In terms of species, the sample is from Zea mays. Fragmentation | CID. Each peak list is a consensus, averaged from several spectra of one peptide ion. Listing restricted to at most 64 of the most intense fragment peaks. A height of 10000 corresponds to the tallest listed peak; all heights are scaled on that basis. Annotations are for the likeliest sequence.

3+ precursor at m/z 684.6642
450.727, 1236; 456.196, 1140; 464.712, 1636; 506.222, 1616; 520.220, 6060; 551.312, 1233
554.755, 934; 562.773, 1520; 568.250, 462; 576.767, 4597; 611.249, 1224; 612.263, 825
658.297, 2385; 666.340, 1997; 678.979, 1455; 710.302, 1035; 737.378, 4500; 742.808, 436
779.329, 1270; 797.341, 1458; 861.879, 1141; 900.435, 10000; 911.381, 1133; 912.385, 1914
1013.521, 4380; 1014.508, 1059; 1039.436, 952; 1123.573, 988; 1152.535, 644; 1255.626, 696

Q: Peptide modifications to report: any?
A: Yes, record deamidation on N13.

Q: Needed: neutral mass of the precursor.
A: Result 2050.971 Da; calc: (m/z − 1.00728) × 3.

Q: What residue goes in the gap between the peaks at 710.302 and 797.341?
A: Gap: 87.039 | Match: serine (S) | Residue mass: 87.032

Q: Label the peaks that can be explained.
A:
y5	551.312
y6	666.340
y7	737.378
y8	900.435
y8++	450.727
y9	1013.521
y11	1255.626
b5	611.249
b6	710.302
b7	797.341
b8	911.381
b8++	456.196
b9	1039.436
b9++	520.220
b10	1152.535
b10++	576.767
b11++	658.297
y10-NH3++	562.773
b7-H2O	779.329
b10-NH3++	568.250
b13-NH3++	742.808
precursor-NH3+++	678.979
b5 isotope	612.263
y9 isotope	1014.508

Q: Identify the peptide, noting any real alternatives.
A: RDHSDVSNQLYAN(deam)YAIGK (confident)

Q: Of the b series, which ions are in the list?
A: b5, b6, b7, b8, b9, b10 and b11.

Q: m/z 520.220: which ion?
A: It is b9++ at m/z 520.220: the first 9 residues (RDHSDVSNQ), charge 2+.

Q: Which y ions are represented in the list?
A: y5, y6, y7, y8, y9 and y11.

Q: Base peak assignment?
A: The ion at m/z 900.435 is y8, corresponding to the last 8 residues (YANYAIGK), charge 1+.